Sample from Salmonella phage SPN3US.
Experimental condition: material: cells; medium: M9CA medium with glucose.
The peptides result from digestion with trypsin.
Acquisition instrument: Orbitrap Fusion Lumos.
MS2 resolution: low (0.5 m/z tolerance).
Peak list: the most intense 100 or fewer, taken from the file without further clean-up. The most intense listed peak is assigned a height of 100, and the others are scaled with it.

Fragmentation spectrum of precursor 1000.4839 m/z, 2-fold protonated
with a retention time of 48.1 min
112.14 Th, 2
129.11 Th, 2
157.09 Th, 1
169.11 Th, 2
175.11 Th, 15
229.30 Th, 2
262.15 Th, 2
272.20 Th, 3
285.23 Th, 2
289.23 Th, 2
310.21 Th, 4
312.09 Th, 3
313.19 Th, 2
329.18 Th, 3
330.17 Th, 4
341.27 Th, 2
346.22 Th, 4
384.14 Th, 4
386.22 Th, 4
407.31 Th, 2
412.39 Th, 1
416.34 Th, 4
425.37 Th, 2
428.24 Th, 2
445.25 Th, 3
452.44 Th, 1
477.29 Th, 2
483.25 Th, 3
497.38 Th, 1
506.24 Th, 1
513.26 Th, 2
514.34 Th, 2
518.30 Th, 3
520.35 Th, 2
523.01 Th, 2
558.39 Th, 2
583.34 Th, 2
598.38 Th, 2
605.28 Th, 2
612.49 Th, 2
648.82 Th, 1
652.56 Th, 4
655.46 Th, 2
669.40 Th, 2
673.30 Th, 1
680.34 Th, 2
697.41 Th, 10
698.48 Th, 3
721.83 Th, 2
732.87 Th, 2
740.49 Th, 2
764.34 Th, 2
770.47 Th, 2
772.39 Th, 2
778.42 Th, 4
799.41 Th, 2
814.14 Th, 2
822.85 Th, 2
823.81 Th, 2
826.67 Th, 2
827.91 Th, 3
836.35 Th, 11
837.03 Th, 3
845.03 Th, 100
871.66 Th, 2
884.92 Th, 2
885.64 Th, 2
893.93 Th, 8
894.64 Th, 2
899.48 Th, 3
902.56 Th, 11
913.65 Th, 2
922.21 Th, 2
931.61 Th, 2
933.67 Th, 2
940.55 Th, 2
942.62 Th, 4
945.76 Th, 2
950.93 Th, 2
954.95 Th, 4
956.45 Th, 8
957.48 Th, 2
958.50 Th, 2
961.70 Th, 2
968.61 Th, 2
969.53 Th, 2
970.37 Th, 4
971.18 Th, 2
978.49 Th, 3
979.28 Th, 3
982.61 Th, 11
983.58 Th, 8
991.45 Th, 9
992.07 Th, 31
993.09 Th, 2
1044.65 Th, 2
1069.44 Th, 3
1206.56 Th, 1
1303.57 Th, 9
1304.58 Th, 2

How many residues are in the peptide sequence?
It has 18 residues.

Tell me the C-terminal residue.
Arginine (R)

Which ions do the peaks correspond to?
175.11 (y1); 272.20 (y2-NH3); 289.23 (y2); 312.09 (b3); 329.18 (y3-NH3); 346.22 (y3); 445.25 (y4); 605.28 (y5); 697.41 (b7); 698.48 (b7+i); 836.35 (y15-H2O²⁺ or y15-NH3²⁺); 845.03 (y15²⁺); 899.48 (y7); 902.56 (y16²⁺); 931.61 (b9); 956.45 (y8); 957.48 (y8+i); 991.45 (p-H2O²⁺); 1069.44 (y9); 1303.57 (y11); 1304.58 (y11+i)

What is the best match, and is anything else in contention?
VPDGATRPHLGYMC(cam)VGNR
Match probability: 0.99